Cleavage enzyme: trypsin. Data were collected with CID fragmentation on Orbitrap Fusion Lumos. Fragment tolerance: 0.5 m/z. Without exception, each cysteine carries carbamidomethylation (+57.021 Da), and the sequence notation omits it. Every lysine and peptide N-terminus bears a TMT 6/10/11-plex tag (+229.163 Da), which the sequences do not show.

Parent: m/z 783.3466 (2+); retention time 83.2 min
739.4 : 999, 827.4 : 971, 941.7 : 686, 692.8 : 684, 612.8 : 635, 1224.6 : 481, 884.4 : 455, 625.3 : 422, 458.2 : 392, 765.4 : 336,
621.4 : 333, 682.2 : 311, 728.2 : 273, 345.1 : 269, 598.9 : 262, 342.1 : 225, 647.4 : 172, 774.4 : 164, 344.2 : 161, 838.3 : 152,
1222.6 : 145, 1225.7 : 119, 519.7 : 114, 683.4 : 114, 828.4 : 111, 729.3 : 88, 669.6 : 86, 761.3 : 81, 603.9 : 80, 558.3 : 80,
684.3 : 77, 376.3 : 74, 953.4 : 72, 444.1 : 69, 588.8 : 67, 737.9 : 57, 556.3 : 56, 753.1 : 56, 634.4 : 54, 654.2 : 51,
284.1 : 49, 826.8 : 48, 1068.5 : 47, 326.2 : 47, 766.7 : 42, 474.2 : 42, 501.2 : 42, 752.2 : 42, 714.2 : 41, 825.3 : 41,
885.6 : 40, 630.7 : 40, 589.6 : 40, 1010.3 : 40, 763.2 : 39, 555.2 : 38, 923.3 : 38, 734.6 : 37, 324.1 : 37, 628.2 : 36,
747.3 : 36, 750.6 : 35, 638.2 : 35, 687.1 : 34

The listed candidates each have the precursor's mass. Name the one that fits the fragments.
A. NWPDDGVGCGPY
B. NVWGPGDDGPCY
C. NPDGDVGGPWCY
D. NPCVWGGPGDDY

C fits best. Matches (b and y ions) = 2 for A, 4 for B, 16 for C and 2 for D.

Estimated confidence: 99%
Ion assignments: 342.1 -> y(2) +CY, 625.3 -> y(4) +PW, 682.2 -> y(5) +G, 739.4 -> y(6) +G, 838.3 -> y(7) +V, 953.4 -> y(8) +D, 1010.3 -> y(9) +G, 1222.6 -> y(11) +PD, 344.2 -> b(1) +N, 556.3 -> b(3) +PD, 728.2 -> b(5) +GD, 827.4 -> b(6) +V, 884.4 -> b(7) +G, 941.7 -> b(8) +G, 1224.6 -> b(10) +PW, 324.1 -> y(2)-H2O, 923.3 -> b(8)-H2O, 774.4 -> parent-H2O 2+, 683.4 -> y(5) M+1, 729.3 -> b(5) M+1, 828.4 -> b(6) M+1, 885.6 -> b(7) M+1, 1225.7 -> b(10) M+1